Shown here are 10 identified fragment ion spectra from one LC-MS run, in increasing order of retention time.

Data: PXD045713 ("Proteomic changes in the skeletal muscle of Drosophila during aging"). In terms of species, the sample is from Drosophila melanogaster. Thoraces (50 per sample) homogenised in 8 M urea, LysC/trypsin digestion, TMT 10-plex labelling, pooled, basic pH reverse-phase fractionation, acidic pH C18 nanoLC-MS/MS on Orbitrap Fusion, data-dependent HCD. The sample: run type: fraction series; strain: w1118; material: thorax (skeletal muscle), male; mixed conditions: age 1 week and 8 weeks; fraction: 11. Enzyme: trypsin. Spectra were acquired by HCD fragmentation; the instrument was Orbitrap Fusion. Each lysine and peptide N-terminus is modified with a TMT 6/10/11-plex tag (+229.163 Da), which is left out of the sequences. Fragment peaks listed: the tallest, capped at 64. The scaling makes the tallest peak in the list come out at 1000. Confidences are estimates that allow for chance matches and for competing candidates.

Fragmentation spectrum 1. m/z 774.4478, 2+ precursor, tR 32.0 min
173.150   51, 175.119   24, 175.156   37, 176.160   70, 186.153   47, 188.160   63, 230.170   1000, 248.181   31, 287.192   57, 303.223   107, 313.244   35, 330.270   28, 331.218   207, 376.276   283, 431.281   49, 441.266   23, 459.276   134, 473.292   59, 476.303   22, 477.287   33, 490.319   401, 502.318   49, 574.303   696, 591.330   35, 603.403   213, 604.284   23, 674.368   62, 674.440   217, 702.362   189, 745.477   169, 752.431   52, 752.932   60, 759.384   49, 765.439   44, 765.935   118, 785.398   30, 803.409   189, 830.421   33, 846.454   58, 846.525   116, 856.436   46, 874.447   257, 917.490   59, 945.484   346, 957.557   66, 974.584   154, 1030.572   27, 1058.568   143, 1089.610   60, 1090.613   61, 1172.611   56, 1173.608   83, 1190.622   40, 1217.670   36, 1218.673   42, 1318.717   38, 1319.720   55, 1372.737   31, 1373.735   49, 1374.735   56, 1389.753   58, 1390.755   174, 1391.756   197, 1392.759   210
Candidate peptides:
* TQDQTAAINK 0.90
Annotated peaks:
173.150   51 none, 175.119   24 none, 175.156   37 none, 176.160   70 none, 186.153   47 none, 188.160   63 none, 230.170   1000 whole tag, 248.181   31 none, 287.192   57 none, 303.223   107 a1, 313.244   35 none, 330.270   28 none, 331.218   207 b1, 376.276   283 y1, 431.281   49 a2, 441.266   23 b2-H2O, 459.276   134 b2, 473.292   59 y2-NH3, 476.303   22 none, 477.287   33 none, 490.319   401 y2, 502.318   49 none, 574.303   696 b3, 591.330   35 none, 603.403   213 y3, 604.284   23 none, 674.368   62 a4, 674.440   217 y4, 702.362   189 b4, 745.477   169 y5, 752.431   52 none, 752.932   60 none, 759.384   49 none, 765.439   44 p-H2O^2, 765.935   118 p-NH3^2, 785.398   30 b5-H2O, 803.409   189 b5, 830.421   33 none, 846.454   58 a6, 846.525   116 y6, 856.436   46 b6-H2O, 874.447   257 b6, 917.490   59 a7, 945.484   346 b7, 957.557   66 y7-NH3, 974.584   154 y7, 1030.572   27 a8, 1058.568   143 b8, 1089.610   60 y8, 1090.613   61 y8+i, 1172.611   56 b9, 1173.608   83 none, 1190.622   40 none, 1217.670   36 y9, 1218.673   42 y9+i, 1318.717   38 none, 1319.720   55 none, 1372.737   31 none, 1373.735   49 none, 1374.735   56 none, 1389.753   58 none, 1390.755   174 none, 1391.756   197 none, 1392.759   210 none

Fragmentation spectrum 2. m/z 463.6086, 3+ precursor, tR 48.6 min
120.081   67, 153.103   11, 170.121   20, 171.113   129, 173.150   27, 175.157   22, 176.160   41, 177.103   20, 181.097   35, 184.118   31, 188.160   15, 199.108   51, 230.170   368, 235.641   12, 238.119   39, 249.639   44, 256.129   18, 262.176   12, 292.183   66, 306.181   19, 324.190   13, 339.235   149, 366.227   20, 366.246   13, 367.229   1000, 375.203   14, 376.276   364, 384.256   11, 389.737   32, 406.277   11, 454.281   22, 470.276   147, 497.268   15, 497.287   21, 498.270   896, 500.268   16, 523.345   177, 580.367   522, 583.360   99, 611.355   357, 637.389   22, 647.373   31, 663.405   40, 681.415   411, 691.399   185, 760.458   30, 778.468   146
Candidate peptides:
* HMLPTGFK 0.99
Annotated peaks:
120.081   67 immonium F, 153.103   11 none, 170.121   20 none, 171.113   129 internal-PT-CO, 173.150   27 none, 175.157   22 none, 176.160   41 none, 177.103   20 none, 181.097   35 internal-PT-H2O, 184.118   31 b1^2, 188.160   15 none, 199.108   51 internal-PT, 230.170   368 whole tag, 235.641   12 none, 238.119   39 internal-PTG-H2O, 249.639   44 b2^2, 256.129   18 internal-PTG, 262.176   12 y2^2, 292.183   66 none, 306.181   19 b3^2, 324.190   13 none, 339.235   149 a1, 366.227   20 none, 366.246   13 none, 367.229   1000 b1, 375.203   14 none, 376.276   364 y1, 384.256   11 none, 389.737   32 y5^2, 406.277   11 none, 454.281   22 none, 470.276   147 a2, 497.268   15 none, 497.287   21 none, 498.270   896 b2, 500.268   16 none, 523.345   177 y2, 580.367   522 y3, 583.360   99 a3, 611.355   357 b3, 637.389   22 none, 647.373   31 none, 663.405   40 y4-H2O, 681.415   411 y4, 691.399   185 none, 760.458   30 y5-H2O, 778.468   146 y5

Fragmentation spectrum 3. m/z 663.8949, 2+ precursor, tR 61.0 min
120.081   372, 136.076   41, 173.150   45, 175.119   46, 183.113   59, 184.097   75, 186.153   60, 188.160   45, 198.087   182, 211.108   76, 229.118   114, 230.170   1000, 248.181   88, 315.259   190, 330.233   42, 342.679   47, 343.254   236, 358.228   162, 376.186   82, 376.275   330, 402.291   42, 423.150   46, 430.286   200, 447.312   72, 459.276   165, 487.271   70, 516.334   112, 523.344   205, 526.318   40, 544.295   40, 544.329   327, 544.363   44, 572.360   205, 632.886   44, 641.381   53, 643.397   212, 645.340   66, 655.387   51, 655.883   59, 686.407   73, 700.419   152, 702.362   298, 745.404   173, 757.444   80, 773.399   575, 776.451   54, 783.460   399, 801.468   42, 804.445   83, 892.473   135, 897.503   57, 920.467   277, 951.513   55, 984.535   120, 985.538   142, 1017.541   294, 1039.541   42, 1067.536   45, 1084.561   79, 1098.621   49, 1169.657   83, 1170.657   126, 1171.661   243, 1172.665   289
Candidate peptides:
* LSNPYFK 0.99
Species: Drosophila melanogaster
Annotated peaks:
120.081   372 immonium F, 136.076   41 immonium Y, 173.150   45 none, 175.119   46 none, 183.113   59 none, 184.097   75 none, 186.153   60 none, 188.160   45 none, 198.087   182 none, 211.108   76 none, 229.118   114 none, 230.170   1000 whole tag, 248.181   88 none, 315.259   190 a1, 330.233   42 none, 342.679   47 none, 343.254   236 b1, 358.228   162 none, 376.186   82 none, 376.275   330 y1, 402.291   42 a2, 423.150   46 none, 430.286   200 b2, 447.312   72 none, 459.276   165 none, 487.271   70 none, 516.334   112 a3, 523.344   205 y2, 526.318   40 b3-H2O, 544.295   40 none, 544.329   327 b3, 544.363   44 none, 572.360   205 none, 632.886   44 none, 641.381   53 b4, 643.397   212 none, 645.340   66 none, 655.387   51 p-NH3^2, 655.883   59 p-NH3^2+i, 686.407   73 y3, 700.419   152 none, 702.362   298 none, 745.404   173 none, 757.444   80 none, 773.399   575 none, 776.451   54 a5, 783.460   399 y4, 801.468   42 none, 804.445   83 b5, 892.473   135 none, 897.503   57 y5, 920.467   277 none, 951.513   55 b6, 984.535   120 y6, 985.538   142 y6+i, 1017.541   294 none, 1039.541   42 none, 1067.536   45 none, 1084.561   79 none, 1098.621   49 none, 1169.657   83 none, 1170.657   126 none, 1171.661   243 none, 1172.665   289 none

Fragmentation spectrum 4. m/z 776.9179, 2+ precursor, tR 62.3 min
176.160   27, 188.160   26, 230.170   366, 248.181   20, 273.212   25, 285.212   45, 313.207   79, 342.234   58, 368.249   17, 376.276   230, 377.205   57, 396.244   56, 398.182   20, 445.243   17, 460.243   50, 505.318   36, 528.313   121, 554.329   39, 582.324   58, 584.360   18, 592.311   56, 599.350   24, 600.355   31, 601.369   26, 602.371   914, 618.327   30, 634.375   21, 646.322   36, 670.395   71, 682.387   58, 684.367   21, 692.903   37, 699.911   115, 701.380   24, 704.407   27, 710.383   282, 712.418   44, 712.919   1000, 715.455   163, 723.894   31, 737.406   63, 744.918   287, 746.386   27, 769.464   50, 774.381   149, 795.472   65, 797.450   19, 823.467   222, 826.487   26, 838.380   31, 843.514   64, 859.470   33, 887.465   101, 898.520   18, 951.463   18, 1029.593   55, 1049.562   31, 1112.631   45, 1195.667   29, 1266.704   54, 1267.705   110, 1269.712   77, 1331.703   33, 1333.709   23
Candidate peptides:
* M(+15.99)M(+15.99)WQIPEK 0.99
Annotated peaks:
176.160   27 none, 188.160   26 none, 230.170   366 whole tag, 248.181   20 none, 273.212   25 none, 285.212   45 none, 313.207   79 none, 342.234   58 none, 368.249   17 none, 376.276   230 y1, 377.205   57 b1, 396.244   56 none, 398.182   20 none, 445.243   17 none, 460.243   50 b2-CH4SO, 505.318   36 y2, 528.313   121 none, 554.329   39 none, 582.324   58 none, 584.360   18 y3-H2O, 592.311   56 none, 599.350   24 none, 600.355   31 none, 601.369   26 none, 602.371   914 y3, 618.327   30 none, 634.375   21 none, 646.322   36 b3-CH4SO, 670.395   71 none, 682.387   58 none, 684.367   21 none, 692.903   37 none, 699.911   115 none, 701.380   24 none, 704.407   27 none, 710.383   282 none, 712.418   44 none, 712.919   1000 none, 715.455   163 y4, 723.894   31 none, 737.406   63 none, 744.918   287 p-CH4SO^2, 746.386   27 none, 769.464   50 none, 774.381   149 b4-CH4SO, 795.472   65 none, 797.450   19 none, 823.467   222 none, 826.487   26 y5-NH3, 838.380   31 b4, 843.514   64 y5, 859.470   33 none, 887.465   101 b5-CH4SO, 898.520   18 none, 951.463   18 b5, 1029.593   55 y6, 1049.562   31 none, 1112.631   45 y7-CH4SO, 1195.667   29 none, 1266.704   54 none, 1267.705   110 none, 1269.712   77 none, 1331.703   33 none, 1333.709   23 none

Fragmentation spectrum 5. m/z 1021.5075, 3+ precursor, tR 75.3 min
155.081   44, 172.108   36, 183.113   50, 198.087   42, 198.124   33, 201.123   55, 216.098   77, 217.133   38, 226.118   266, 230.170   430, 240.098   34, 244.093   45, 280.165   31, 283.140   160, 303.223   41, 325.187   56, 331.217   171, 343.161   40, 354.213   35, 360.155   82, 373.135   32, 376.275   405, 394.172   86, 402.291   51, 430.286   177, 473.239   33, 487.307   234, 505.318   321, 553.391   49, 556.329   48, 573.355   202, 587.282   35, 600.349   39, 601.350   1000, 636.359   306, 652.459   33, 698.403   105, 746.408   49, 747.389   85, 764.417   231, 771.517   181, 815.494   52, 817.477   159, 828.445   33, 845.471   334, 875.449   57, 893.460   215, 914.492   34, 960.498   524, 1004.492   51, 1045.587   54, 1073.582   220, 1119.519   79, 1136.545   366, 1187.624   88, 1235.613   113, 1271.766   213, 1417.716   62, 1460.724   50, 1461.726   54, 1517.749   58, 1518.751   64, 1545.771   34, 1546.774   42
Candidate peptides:
* TVGNPFDLNTEQGPQVNEEQMEK 0.99
Annotated peaks:
155.081   44 internal-GP, 172.108   36 none, 183.113   50 none, 198.087   42 internal-NT-H2O, 198.124   33 internal-PQ-CO, 201.123   55 none, 216.098   77 internal-NT, 217.133   38 none, 226.118   266 internal-PQ, 230.170   430 whole tag, 240.098   34 none, 244.093   45 internal-NE, 280.165   31 none, 283.140   160 internal-QGP, 303.223   41 a1, 325.187   56 internal-PQV, 331.217   171 b1, 343.161   40 internal-DLN, 354.213   35 none, 360.155   82 internal-PFD, 373.135   32 internal-NEE, 376.275   405 y1, 394.172   86 none, 402.291   51 a2, 430.286   177 b2, 473.239   33 internal-PFDL, 487.307   234 b3, 505.318   321 y2, 553.391   49 none, 556.329   48 none, 573.355   202 a4, 587.282   35 internal-PFDLN, 600.349   39 none, 601.350   1000 b4, 636.359   306 y3, 652.459   33 none, 698.403   105 b5, 746.408   49 y4-H2O, 747.389   85 y4-NH3, 764.417   231 y4, 771.517   181 none, 815.494   52 none, 817.477   159 a6, 828.445   33 b6-NH3, 845.471   334 b6, 875.449   57 y5-H2O, 893.460   215 y5, 914.492   34 none, 960.498   524 b7, 1004.492   51 y6-H2O, 1045.587   54 a8, 1073.582   220 b8, 1119.519   79 y7-NH3, 1136.545   366 y7, 1187.624   88 b9, 1235.613   113 y8, 1271.766   213 none, 1417.716   62 b11, 1460.724   50 y10, 1461.726   54 y10+i, 1517.749   58 y11, 1518.751   64 y11+i, 1545.771   34 b12, 1546.774   42 b12+i

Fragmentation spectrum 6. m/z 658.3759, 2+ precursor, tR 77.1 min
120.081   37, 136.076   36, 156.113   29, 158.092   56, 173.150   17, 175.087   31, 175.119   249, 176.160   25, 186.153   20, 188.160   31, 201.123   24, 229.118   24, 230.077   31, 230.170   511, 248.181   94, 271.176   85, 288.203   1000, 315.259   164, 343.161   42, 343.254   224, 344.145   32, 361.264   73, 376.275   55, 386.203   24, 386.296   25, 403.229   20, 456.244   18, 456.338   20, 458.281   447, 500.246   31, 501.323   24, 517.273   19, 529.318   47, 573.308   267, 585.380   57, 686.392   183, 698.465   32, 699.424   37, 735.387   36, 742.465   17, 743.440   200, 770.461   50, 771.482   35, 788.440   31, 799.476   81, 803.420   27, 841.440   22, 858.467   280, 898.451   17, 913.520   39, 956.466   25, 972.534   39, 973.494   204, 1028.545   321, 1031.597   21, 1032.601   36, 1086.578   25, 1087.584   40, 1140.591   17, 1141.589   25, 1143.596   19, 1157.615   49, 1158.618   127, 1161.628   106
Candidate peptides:
* IDDLINDLR 0.99
Species: Drosophila melanogaster
Annotated peaks:
120.081   37 none, 136.076   36 none, 156.113   29 none, 158.092   56 y1-NH3, 173.150   17 none, 175.087   31 none, 175.119   249 y1, 176.160   25 none, 186.153   20 none, 188.160   31 none, 201.123   24 internal-DL-CO, 229.118   24 internal-DL, 230.077   31 internal-ND, 230.170   511 whole tag, 248.181   94 none, 271.176   85 y2-NH3, 288.203   1000 y2, 315.259   164 a1, 343.161   42 internal-IND, 343.254   224 b1, 344.145   32 internal-DDL, 361.264   73 none, 376.275   55 none, 386.203   24 y3-NH3, 386.296   25 none, 403.229   20 y3, 456.244   18 internal-DLIN, 456.338   20 none, 458.281   447 b2, 500.246   31 y4-NH3, 501.323   24 none, 517.273   19 y4, 529.318   47 none, 573.308   267 b3, 585.380   57 none, 686.392   183 b4, 698.465   32 none, 699.424   37 none, 735.387   36 none, 742.465   17 none, 743.440   200 y6, 770.461   50 none, 771.482   35 a5, 788.440   31 none, 799.476   81 b5, 803.420   27 none, 841.440   22 y7-NH3, 858.467   280 y7, 898.451   17 none, 913.520   39 b6, 956.466   25 y8-NH3, 972.534   39 none, 973.494   204 y8, 1028.545   321 b7, 1031.597   21 none, 1032.601   36 none, 1086.578   25 none, 1087.584   40 none, 1140.591   17 none, 1141.589   25 none, 1143.596   19 none, 1157.615   49 none, 1158.618   127 none, 1161.628   106 none

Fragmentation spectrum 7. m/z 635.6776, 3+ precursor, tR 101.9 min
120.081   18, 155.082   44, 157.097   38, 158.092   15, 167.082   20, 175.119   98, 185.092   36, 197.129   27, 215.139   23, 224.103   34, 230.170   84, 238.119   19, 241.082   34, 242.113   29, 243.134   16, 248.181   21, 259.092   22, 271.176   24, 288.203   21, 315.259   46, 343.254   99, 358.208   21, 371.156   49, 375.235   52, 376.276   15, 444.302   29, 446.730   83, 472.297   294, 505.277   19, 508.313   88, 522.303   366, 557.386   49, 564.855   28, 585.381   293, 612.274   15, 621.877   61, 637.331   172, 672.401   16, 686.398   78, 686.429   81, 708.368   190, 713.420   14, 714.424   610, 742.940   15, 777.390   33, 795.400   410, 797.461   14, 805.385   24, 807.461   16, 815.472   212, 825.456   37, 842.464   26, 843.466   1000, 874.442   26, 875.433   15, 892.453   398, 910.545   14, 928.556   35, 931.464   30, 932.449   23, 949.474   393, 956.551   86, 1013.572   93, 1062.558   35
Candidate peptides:
* IELEEIGPSADFSIR 0.99
Annotated peaks:
120.081   18 immonium F, 155.082   44 internal-GP, 157.097   38 internal-PS-CO, 158.092   15 y1-NH3, 167.082   20 internal-PS-H2O, 175.119   98 y1, 185.092   36 internal-PS, 197.129   27 none, 215.139   23 internal-EL-CO, 224.103   34 internal-GPS-H2O, 230.170   84 whole tag, 238.119   19 none, 241.082   34 internal-EE-H2O, 242.113   29 internal-GPS, 243.134   16 internal-EL, 248.181   21 none, 259.092   22 internal-EE, 271.176   24 y2-NH3, 288.203   21 y2, 315.259   46 a1, 343.254   99 b1, 358.208   21 y3-NH3, 371.156   49 internal-PSAD, 375.235   52 y3, 376.276   15 none, 444.302   29 a2, 446.730   83 y8^2, 472.297   294 b2, 505.277   19 y4-NH3, 508.313   88 none, 522.303   366 y4, 557.386   49 a3, 564.855   28 none, 585.381   293 b3, 612.274   15 none, 621.877   61 none, 637.331   172 y5, 672.401   16 none, 686.398   78 none, 686.429   81 a4, 708.368   190 y6, 713.420   14 none, 714.424   610 b4, 742.940   15 none, 777.390   33 y7-H2O, 795.400   410 y7, 797.461   14 none, 805.385   24 none, 807.461   16 none, 815.472   212 a5, 825.456   37 b5-H2O, 842.464   26 none, 843.466   1000 b5, 874.442   26 y8-H2O, 875.433   15 y8-NH3, 892.453   398 y8, 910.545   14 none, 928.556   35 a6, 931.464   30 y9-H2O, 932.449   23 y9-NH3, 949.474   393 y9, 956.551   86 b6, 1013.572   93 b7, 1062.558   35 y10

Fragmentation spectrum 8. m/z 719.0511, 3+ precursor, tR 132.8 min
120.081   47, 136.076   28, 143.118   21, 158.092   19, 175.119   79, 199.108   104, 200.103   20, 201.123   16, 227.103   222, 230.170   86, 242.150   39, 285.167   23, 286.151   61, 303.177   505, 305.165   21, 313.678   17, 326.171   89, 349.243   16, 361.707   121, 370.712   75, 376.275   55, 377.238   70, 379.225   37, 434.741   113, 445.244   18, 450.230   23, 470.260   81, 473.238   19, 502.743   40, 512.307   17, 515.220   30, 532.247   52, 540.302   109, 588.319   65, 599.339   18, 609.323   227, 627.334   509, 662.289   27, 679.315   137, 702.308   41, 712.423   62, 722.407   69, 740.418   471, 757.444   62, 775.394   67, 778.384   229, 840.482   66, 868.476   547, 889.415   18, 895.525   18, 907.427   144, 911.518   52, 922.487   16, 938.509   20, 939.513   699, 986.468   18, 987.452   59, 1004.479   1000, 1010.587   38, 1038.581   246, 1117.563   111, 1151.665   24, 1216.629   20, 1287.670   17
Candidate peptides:
* FYSLQAVIPEVFNDQR 0.99
Species: Drosophila melanogaster
Annotated peaks:
120.081   47 immonium F, 136.076   28 immonium Y, 143.118   21 none, 158.092   19 y1-NH3, 175.119   79 y1, 199.108   104 internal-PE-CO, 200.103   20 internal-QA, 201.123   16 internal-SL, 227.103   222 internal-PE, 230.170   86 whole tag, 242.150   39 internal-LQ, 285.167   23 y2-H2O, 286.151   61 y2-NH3, 303.177   505 y2, 305.165   21 none, 313.678   17 none, 326.171   89 internal-PEV, 349.243   16 a1, 361.707   121 none, 370.712   75 none, 376.275   55 none, 377.238   70 b1, 379.225   37 none, 434.741   113 none, 445.244   18 none, 450.230   23 none, 470.260   81 none, 473.238   19 internal-PEVF, 502.743   40 y8^2, 512.307   17 a2, 515.220   30 y4-NH3, 532.247   52 y4, 540.302   109 b2, 588.319   65 none, 599.339   18 a3, 609.323   227 b3-H2O, 627.334   509 b3, 662.289   27 y5-NH3, 679.315   137 y5, 702.308   41 internal-PEVFND, 712.423   62 a4, 722.407   69 b4-H2O, 740.418   471 b4, 757.444   62 none, 775.394   67 none, 778.384   229 y6, 840.482   66 a5, 868.476   547 b5, 889.415   18 y7-H2O, 895.525   18 none, 907.427   144 y7, 911.518   52 a6, 922.487   16 b6-NH3, 938.509   20 none, 939.513   699 b6, 986.468   18 y8-H2O, 987.452   59 y8-NH3, 1004.479   1000 y8, 1010.587   38 a7, 1038.581   246 b7, 1117.563   111 y9, 1151.665   24 b8, 1216.629   20 y10, 1287.670   17 y11

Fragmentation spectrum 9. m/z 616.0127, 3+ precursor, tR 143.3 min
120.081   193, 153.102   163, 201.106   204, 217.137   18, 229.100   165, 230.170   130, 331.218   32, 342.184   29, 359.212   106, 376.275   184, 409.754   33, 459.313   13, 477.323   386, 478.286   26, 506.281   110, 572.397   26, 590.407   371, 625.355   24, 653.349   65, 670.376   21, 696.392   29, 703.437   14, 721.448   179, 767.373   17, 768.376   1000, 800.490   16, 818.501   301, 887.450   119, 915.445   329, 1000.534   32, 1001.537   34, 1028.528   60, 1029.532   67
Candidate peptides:
* EFFDFIPMLTK 0.99
Species: Drosophila melanogaster
Annotated peaks:
120.081   193 immonium F, 153.102   163 none, 201.106   204 internal-PM-CO, 217.137   18 none, 229.100   165 internal-PM, 230.170   130 whole tag, 331.218   32 a1, 342.184   29 internal-IPM, 359.212   106 b1, 376.275   184 y1, 409.754   33 y5^2, 459.313   13 y2-H2O, 477.323   386 y2, 478.286   26 a2, 506.281   110 b2, 572.397   26 y3-H2O, 590.407   371 y3, 625.355   24 a3, 653.349   65 b3, 670.376   21 none, 696.392   29 none, 703.437   14 y4-H2O, 721.448   179 y4, 767.373   17 none, 768.376   1000 b4, 800.490   16 y5-H2O, 818.501   301 y5, 887.450   119 a5, 915.445   329 b5, 1000.534   32 a6, 1001.537   34 a6+i, 1028.528   60 b6, 1029.532   67 b6+i

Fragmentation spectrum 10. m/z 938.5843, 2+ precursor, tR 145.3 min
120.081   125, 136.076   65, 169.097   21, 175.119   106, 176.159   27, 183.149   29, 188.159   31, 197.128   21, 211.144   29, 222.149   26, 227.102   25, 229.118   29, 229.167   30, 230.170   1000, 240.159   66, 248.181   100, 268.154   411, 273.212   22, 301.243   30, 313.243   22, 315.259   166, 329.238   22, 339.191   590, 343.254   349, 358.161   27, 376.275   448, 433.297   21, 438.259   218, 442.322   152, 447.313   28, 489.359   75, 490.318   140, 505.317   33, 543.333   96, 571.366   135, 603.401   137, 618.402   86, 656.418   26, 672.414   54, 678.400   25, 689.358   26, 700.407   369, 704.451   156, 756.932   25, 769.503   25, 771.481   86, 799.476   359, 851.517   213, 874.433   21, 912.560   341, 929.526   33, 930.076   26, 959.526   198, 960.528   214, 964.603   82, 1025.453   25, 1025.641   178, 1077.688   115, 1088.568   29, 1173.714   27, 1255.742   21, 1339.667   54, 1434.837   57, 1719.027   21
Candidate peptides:
* LVEEVLLFTLNK 0.99
Species: Drosophila melanogaster
Annotated peaks:
120.081   125 immonium F, 136.076   65 none, 169.097   21 none, 175.119   106 none, 176.159   27 none, 183.149   29 none, 188.159   31 none, 197.128   21 none, 211.144   29 none, 222.149   26 none, 227.102   25 none, 229.118   29 internal-VE, 229.167   30 none, 230.170   1000 whole tag, 240.159   66 none, 248.181   100 none, 268.154   411 none, 273.212   22 none, 301.243   30 none, 313.243   22 none, 315.259   166 a1, 329.238   22 none, 339.191   590 none, 343.254   349 b1, 358.161   27 internal-VEE, 376.275   448 y1, 433.297   21 none, 438.259   218 none, 442.322   152 b2, 447.313   28 none, 489.359   75 none, 490.318   140 y2, 505.317   33 none, 543.333   96 none, 571.366   135 b3, 603.401   137 y3, 618.402   86 none, 656.418   26 none, 672.414   54 a4, 678.400   25 none, 689.358   26 none, 700.407   369 b4, 704.451   156 y4, 756.932   25 none, 769.503   25 none, 771.481   86 a5, 799.476   359 b5, 851.517   213 y5, 874.433   21 none, 912.560   341 b6, 929.526   33 none, 930.076   26 p-NH3^2, 959.526   198 none, 960.528   214 none, 964.603   82 y6, 1025.453   25 none, 1025.641   178 b7, 1077.688   115 y7, 1088.568   29 none, 1173.714   27 none, 1255.742   21 b9-H2O, 1339.667   54 none, 1434.837   57 y10, 1719.027   21 none